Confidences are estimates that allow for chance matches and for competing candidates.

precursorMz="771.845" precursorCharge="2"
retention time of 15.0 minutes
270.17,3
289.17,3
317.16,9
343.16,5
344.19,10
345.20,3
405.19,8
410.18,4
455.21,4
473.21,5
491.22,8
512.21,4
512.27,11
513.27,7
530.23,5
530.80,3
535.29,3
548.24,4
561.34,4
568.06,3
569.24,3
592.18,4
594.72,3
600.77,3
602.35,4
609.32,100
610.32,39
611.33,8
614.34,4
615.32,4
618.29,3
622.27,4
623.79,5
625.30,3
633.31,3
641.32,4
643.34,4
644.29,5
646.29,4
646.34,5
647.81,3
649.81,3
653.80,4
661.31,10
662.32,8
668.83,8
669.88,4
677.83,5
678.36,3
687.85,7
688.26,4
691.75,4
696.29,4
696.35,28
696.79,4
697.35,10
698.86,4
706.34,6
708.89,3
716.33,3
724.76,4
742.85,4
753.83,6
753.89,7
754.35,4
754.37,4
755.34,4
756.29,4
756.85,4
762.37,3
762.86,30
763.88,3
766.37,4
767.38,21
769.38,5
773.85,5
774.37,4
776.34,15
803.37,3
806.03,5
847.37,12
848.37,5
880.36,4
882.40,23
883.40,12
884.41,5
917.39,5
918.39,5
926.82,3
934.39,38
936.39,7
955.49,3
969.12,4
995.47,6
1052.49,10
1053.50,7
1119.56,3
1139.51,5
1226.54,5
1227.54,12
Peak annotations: 344.19 = y3; 512.27 = y5; 609.32 = y6; 696.35 = y7; 767.38 = y8; 882.40 = y9; 995.47 = y10; 1052.49 = y11; 1139.51 = y12; 1226.54 = y13; 317.16 = b3; 491.22 = b5; 548.24 = b6; 661.31 = b7; 776.34 = b8; 847.37 = b9; 934.39 = b10; 473.21 = b5-H2O; 530.23 = b6-H2O; 643.34 = b7-H2O; 644.29 = b7-NH3; 917.39 = b10-NH3; 289.17 = a3; 633.31 = a7; 762.86 = prec-H2O^2+; 610.32 = y6 iso1; 848.37 = b9 iso1; 883.40 = y9 iso1; 1053.50 = y11 iso1
Proposed peptide: MGQSSGLDASPPASTH
Confidence: confident, 99%
Competing matches: none
Elemental formula: C62H99N19O25S | Cleavages seen: 10 of 15 | Taxon: Homo sapiens | Observed mass: 1541.675 Da | Peptide ends: one end was not made by the enzyme

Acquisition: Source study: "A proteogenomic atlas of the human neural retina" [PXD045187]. The specimen is from Homo sapiens. Recorded for this sample: material: neural retina; clinical group: healthy (no visual impairment). Protein cleavage by chymotrypsin. Instrument for these spectra: timsTOF Pro 2. Fragment masses are of low resolution, good to about 0.5 m/z.